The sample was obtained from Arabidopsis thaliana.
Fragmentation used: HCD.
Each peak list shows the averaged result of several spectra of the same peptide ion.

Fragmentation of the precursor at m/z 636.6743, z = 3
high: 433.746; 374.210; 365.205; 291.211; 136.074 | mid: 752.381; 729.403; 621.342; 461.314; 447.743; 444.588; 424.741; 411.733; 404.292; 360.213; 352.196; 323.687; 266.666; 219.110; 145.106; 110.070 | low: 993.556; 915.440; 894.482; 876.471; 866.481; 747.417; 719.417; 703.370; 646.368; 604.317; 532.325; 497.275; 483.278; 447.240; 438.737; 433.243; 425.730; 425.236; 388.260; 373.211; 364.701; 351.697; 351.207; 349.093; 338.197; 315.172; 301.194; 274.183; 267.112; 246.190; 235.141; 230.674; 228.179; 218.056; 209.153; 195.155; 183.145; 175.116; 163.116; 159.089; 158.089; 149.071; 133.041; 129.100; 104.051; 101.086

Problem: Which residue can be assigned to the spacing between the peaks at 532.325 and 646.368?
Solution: The two peaks differ by 114.043; this matches asparagine (N), residue mass 114.043.

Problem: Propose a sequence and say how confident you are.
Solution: [+144.1021]-K[+144.1021]DNTFVYMC[+57.0215]GLK[+144.1021], 0.99

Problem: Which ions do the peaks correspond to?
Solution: y1 +K[+144.1021] at 291.211, y2 +L at 404.292, y3 +G at 461.314, y4 +C[+57.0215] at 621.342, y5 +M at 752.381, y6 +Y at 915.440, b1++ +[+144.1021]-K[+144.1021] at 209.153, b2 +D at 532.325, b2++ at 266.666, b3 +N at 646.368, b3++ at 323.687, b4 +T at 747.417, b4++ at 374.210, b5 +F at 894.482, b5++ at 447.743, b6++ +V at 497.275, y1-NH3 at 274.183, y4-NH3 at 604.317, b3-NH3++ at 315.172, b4-H2O at 729.403, b4-H2O++ at 365.205, b5-H2O at 876.471, b5-H2O++ at 438.737, a4 at 719.417, a5 at 866.481, internal C[+57.0215]G at 218.056, internal MC[+57.0215]G at 349.093, M immonium at 104.051, C(cam) immonium at 133.041, Y immonium at 136.074, tag ion at 145.106

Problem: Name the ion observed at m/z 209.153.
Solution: m/z 209.153 is assigned as b1++, that is, the first residue (K), charge 2+.

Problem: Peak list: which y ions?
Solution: y1, y2, y3, y4, y5 and y6.

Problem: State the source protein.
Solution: Ferredoxin--NADP reductase, leaf isozyme 1, chloroplastic (LFNR1, Q9FKW6), residues 310 to 321; number of other genes with the same peptide: 1.